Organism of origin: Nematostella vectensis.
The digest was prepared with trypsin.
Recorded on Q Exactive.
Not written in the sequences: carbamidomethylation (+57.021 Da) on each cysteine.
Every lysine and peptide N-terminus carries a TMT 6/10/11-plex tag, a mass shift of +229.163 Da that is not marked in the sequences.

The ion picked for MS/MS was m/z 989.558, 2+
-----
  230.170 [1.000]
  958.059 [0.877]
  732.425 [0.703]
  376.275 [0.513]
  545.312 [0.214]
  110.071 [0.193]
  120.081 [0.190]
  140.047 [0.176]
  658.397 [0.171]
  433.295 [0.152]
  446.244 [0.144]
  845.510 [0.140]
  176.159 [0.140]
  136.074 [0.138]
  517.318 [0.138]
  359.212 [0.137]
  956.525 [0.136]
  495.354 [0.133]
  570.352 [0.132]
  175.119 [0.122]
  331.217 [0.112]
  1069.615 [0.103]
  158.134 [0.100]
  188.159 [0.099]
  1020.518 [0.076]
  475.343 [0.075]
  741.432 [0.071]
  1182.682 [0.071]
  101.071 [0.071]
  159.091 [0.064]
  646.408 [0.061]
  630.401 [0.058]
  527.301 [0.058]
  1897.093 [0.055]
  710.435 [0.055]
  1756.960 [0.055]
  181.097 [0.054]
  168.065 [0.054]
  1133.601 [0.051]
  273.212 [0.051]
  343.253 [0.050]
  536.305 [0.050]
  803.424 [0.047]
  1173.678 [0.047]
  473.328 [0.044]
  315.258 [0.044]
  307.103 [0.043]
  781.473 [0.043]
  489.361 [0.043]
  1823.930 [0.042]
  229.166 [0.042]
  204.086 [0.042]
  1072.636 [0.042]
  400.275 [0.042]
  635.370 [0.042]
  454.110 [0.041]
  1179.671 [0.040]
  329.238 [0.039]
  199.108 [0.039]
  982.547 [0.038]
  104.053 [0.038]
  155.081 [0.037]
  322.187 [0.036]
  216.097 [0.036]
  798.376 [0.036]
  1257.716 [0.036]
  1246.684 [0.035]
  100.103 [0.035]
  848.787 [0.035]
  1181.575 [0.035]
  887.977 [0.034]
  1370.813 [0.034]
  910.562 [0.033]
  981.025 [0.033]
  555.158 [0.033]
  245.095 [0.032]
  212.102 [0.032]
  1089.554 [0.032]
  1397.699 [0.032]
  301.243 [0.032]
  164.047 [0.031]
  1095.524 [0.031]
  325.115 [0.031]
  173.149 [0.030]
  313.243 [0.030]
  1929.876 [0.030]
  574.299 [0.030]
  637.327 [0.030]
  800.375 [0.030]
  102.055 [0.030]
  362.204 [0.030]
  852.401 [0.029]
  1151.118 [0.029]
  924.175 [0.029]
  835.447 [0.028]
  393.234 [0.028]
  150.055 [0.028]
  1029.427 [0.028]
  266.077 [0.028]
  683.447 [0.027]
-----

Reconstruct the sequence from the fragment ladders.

Given a precursor m/z of 989.558 and a charge of 2+, the neutral mass equals 1977.101 Da.

Here is the y series, read from the C-terminus and starting from water plus a proton (19.018):
y1 376.275: +357.257 = K(+229.16)
y2 475.343: +99.068 = V
y3 635.370: +160.027 = C(+57.02)
y4 732.425: +97.055 = P
y5 845.510: +113.085 = L/I
y7 1072.636: +227.126 = a gap that could be A + R, or L/I + N, or Q + V
y8 1173.678: +101.042 = T
Interval from the last y ion to the full peptide (MH+): 804.43 = unidentified residues

Start at 1.007 (a proton) and follow the b series from the N-terminus:
b1 359.212: +358.205 = E with the terminal +229.16
b2 446.244: +87.032 = S
b3 545.312: +99.068 = V
b4 658.397: +113.085 = L/I
b? 1020.518: +362.121 = unidentified residues
b? 1133.601: +113.083 = L/I
b? 1246.684: +113.083 = L/I

Given the precursor mass, the b ion at 658.397 and the y ion at 1173.678 break bonds that are 147.04 apart: M(+15.99)
Given the precursor mass, the b ion at 1020.518 and the y ion at 1072.636 break bonds that are 114.04 apart: N

Peptide match ESVLM[Oxidation]TNILPCVK; calc. mass 1977.104 Da. These steps cannot tell L from I.

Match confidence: 0.99
Identified fragments: y1 = 376.275, y2 = 475.343, y3 = 635.370, y4 = 732.425, y5 = 845.510, y7 = 1072.636, y8 = 1173.678, b1 = 359.212, b2 = 446.244, b3 = 545.312, b4 = 658.397, b7 = 1020.518, b8 = 1133.601, b9 = 1246.684, b3-H2O = 527.301, b5-CH4SO = 741.432, b7-CH4SO = 956.525, b9-CH4SO = 1182.682, a1 = 331.217, a3 = 517.318, a4 = 630.401, imm E = 102.055, imm M = 104.053, cleaved tag = 230.170